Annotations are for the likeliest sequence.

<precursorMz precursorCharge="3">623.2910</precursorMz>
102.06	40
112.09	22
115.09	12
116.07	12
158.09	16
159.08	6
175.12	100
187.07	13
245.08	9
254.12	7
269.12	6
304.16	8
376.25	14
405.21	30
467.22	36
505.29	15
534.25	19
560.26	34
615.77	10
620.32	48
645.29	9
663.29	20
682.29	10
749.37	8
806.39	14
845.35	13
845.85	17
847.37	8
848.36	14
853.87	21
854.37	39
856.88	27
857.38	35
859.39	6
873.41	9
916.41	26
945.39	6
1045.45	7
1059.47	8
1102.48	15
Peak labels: [(175.12, "y1 +R"), (304.16, "y2 +E"), (405.21, "y3 +T"), (534.25, "y4 +E"), (663.29, "y5 +E"), (467.22, "y8^2 +GGR"), (560.26, "y10^2 +GE"), (682.29, "y12^2 +DE"), (376.25, "b1 +[+304.2071]-A"), (505.29, "b2 +E"), (620.32, "b3 +D"), (749.37, "b4 +E"), (806.39, "b5 +G"), (847.37, "b13^2"), (158.09, "y1-17"), (645.29, "y5-18"), (859.39, "y7-17"), (916.41, "y8-17"), (1045.45, "y9-17"), (1102.48, "y10-17"), (615.77, "y11-18^2"), (159.08, "internal EG-28"), (187.07, "internal EG"), (245.08, "internal ED"), (102.06, "E immonium"), (112.09, "R-17 immonium")]
Leading candidate: [+304.2071]-AEDEGEGGREETER
Confidence in the match: 99%
Chemical formula: C67[13C]7H119N21[15N]2O33
Mass error: -0.2 ppm
From protein: PAXIP1-associated glutamate-rich protein 1 (PAGR1, Q9BTK6)
Residues: 46-59
Taxon: Homo sapiens
Neutral mass: 1866.851 Da
Order not shown by the fragments: G7-R9

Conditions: The sample was obtained from Homo sapiens. The sample: strain: HEK293; material: cells; fraction: 8. The protease here was trypsin. Measured on Q Exactive (HCD).